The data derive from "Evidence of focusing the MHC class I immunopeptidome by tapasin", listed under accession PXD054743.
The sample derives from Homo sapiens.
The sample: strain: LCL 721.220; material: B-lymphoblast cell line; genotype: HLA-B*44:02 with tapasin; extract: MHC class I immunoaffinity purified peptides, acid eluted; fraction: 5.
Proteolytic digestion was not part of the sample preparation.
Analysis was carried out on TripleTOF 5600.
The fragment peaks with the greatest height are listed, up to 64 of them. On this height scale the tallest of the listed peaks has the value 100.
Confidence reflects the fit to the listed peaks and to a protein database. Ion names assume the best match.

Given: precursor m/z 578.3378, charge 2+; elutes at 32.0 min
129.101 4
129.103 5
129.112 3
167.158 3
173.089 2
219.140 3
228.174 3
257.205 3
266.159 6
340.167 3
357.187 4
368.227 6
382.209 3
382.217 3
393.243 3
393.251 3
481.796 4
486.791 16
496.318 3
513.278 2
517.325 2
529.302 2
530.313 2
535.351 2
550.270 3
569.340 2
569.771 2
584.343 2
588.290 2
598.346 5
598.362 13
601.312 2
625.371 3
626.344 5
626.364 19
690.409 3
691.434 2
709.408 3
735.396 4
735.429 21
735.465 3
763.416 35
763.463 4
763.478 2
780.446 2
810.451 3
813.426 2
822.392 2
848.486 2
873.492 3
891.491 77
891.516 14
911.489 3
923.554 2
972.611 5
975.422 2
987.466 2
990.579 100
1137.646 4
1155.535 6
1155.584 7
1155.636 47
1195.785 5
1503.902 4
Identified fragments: 990.579 (b9), 763.416 (b7), 735.429 (a7), 626.364 (b6), 486.791 (b9-H2O++), 891.516 (b8), 357.187 (b3), 873.492 (b8-H2O), 129.112 (immonium R), 393.251 (y3), 382.217 (b7++), 340.167 (b3-NH3), 173.089 (a2), 569.340 (parent-H2O++), 530.313 (y4), 513.278 (b5)
Peptide matches:
  AERVGLHKVF	99%
Chemical formula: C53H86N16O13
Calculated monoisotopic mass: 1154.6560 Da
Source protein: DNA topoisomerase 2-alpha (TOP2A, P11388)
Location: 980-989
Observed mass: 1154.661 Da
Order not shown by the fragments: A1-R3, V4-G5